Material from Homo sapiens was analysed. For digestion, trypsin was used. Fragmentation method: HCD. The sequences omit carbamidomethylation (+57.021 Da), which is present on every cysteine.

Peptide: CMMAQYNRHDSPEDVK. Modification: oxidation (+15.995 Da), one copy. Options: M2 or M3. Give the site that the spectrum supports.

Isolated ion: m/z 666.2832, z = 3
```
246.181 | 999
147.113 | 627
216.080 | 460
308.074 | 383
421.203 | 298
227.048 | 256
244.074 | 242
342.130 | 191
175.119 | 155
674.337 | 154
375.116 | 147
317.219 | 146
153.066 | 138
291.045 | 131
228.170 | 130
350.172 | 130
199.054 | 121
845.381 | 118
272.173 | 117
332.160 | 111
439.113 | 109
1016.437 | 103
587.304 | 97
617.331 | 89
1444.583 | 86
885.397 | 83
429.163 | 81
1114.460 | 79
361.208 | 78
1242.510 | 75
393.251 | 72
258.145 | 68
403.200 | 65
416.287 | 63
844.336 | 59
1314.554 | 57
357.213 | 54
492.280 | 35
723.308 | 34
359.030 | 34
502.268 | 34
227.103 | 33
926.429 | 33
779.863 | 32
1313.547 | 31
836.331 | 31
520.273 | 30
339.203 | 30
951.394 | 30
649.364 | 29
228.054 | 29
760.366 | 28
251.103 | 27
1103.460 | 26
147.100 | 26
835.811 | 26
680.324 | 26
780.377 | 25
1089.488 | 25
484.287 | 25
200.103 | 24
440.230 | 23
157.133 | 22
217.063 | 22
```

So it is M2: CM[+15.9949]MAQYNRHDSPEDVK. ion(s): b2 at 308.074 and y14++ at 845.381 | fits: M2 | does not fit: M3.

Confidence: confident, 99%
Fragment assignments:
246.181	y2
147.113	y1
308.074	b2
244.074	b2-CH4SO
342.130	int(PED)
674.337	y6
375.116	b3-CH4SO
228.170	y2-H2O
845.381	y14++
439.113	b3
587.304	y5
429.163	int(DSPE)
361.208	y3
926.429	y8
779.863	y13++
680.324	y11++